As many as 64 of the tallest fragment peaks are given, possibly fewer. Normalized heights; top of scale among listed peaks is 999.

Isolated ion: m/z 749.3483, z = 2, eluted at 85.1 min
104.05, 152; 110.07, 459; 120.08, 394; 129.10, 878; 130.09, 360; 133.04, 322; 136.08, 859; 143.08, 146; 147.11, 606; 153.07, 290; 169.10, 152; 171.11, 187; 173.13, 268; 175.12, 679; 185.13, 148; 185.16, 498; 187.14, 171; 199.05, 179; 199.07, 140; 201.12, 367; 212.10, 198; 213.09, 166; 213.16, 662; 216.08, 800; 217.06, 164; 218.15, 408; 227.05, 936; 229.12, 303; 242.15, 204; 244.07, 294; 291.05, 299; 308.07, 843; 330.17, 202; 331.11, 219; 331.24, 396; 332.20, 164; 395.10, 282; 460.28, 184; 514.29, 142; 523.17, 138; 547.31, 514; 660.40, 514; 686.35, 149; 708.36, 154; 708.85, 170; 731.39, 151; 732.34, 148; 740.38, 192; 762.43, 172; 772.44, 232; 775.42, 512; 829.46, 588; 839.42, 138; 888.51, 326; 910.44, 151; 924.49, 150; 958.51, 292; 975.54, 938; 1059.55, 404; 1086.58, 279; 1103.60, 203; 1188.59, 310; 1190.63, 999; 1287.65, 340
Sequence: C(cam)M(ox)SQSLDLSELAK (confident)
Elemental formula: C60H104N16O24S2; Theoretical neutral mass: 1496.6851 Da; Error: -2.0 ppm; Share of listed intensity explained: 45%; Bond coverage: 11 of 12; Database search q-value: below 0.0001; Organism: Mus musculus; Precursor neutral mass: 1496.682 Da
Labelled peaks: 104.05 = imm(M) | 129.10 = y1-H2O | 130.09 = y1-NH3 | 133.04 = a1 | 147.11 = y1 | 201.12 = y2-NH3 | 218.15 = y2 | 308.07 = b2 | 330.17 = int LSE | 331.11 = b3-CH4SO | 331.24 = y3 | 395.10 = b3 | 460.28 = y4 | 523.17 = b4 | 547.31 = y5 | 660.40 = y6 | 775.42 = y7 | 888.51 = y8 | 958.51 = y9-NH3 | 975.54 = y9 | 1086.58 = y10-NH3 | 1103.60 = y10 | 1190.63 = y11

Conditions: Source organism: Mus musculus. Sample details: material: whole brain; genotype: microglia-specific Grb2 knockout (Cx3cr1-Cre Grb2 fl/fl); health: hydrocephalus. Digestion enzyme: trypsin. Fragmentation was carried out by HCD, with Q Exactive Plus as the instrument.